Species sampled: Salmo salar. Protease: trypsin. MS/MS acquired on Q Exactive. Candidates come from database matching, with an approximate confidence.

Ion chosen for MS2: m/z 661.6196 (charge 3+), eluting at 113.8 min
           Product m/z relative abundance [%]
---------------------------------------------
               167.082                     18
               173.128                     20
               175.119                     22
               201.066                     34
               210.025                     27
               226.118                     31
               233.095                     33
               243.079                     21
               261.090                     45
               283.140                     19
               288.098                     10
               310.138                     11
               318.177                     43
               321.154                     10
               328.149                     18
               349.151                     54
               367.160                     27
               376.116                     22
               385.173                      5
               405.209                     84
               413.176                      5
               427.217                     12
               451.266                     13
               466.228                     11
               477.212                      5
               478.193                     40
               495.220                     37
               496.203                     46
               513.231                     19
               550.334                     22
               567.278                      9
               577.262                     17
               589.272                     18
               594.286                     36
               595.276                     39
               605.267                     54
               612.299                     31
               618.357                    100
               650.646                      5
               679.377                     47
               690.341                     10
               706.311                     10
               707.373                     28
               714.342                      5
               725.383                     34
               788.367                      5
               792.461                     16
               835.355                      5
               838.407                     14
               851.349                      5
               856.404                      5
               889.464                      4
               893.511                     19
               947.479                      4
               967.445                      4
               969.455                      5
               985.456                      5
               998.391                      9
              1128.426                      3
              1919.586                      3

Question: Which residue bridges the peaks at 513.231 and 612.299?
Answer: The match is valine (V): gap 99.068, residue mass 99.068.

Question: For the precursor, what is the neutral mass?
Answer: The value is 1981.837 Da, the product of (m/z − 1.00728) and 3.

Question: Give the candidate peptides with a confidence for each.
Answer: QGPTEVLM(+15.99)EM(+15.99)EDWSGNK
Reliability: 85%
Alternative assignments: QGPTEVLMEM(+15.99)EDW(+15.99)SGNK - 15%

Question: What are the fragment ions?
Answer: y3 +GNK at 318.18 | y4 +S at 405.21 | y6 +DW at 706.31 | y7 +E at 835.36 | b3 +QGP at 283.14 | b5 +TE at 513.23 | b6 +V at 612.30 | b7 +L at 725.38 | b4-NH3 at 367.16 | b5-H2O at 495.22 | b5-NH3 at 496.20 | b6-H2O at 594.29 | b6-NH3 at 595.28 | b7-H2O at 707.37 | int(PTE-H2O) at 310.14 | int(PTE) at 328.15 | int(GPTE) at 385.17 | int(PTEV) at 427.22

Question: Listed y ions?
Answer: y3, y4, y6 and y7.

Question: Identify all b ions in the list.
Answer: b3, b5, b6 and b7.

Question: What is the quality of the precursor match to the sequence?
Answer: The computed m/z is 661.6205; the error is therefore -1.4 ppm.